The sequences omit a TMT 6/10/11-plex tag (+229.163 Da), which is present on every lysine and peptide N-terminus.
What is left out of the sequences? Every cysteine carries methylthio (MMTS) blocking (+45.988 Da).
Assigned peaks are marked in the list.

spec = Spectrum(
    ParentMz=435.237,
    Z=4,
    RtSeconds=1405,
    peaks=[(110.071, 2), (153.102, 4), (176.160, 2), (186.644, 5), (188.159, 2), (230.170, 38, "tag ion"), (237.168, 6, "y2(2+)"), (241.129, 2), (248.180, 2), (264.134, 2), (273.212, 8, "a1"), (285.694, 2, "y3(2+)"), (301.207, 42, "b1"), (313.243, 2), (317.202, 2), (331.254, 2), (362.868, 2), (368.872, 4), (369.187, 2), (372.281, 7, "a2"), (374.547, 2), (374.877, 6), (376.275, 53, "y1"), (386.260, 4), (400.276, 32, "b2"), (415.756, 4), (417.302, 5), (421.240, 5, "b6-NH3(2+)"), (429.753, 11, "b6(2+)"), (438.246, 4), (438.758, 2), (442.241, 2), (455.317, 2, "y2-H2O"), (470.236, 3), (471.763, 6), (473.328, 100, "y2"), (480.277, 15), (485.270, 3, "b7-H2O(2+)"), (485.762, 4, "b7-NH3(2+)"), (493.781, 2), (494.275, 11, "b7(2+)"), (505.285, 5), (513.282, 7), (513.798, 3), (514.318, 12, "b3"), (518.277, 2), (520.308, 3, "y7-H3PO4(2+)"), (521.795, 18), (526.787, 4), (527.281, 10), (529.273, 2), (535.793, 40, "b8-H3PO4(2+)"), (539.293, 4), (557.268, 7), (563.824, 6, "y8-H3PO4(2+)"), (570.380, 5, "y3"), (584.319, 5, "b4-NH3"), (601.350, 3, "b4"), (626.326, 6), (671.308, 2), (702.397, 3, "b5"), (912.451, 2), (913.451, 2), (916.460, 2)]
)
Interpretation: AVNSTRET[Phospho]PPK - 99%
Calculated mass: 1736.9228 Da; Explained intensity: 71%; Bond coverage: 10 of 10; From protein: Heterochromatin protein 1-binding protein 3 (Hp1bp3, Q3TEA8); Residues: 44-54; Species: Mus musculus; Measured neutral mass: 1736.919 Da; Residues the ladder does not order: none

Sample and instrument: Taxon: Mus musculus. Sample details: strain: C57BL/6J; material: quadriceps muscle; extract: TiO2 phosphopeptide enrichment (acetyl-lysine flow-through); sex: male; mixed groups: young, aged, aged + Corylin, pooled reference. Digestion of the proteins employed trypsin. Mass spectrometer used: Orbitrap Fusion Lumos.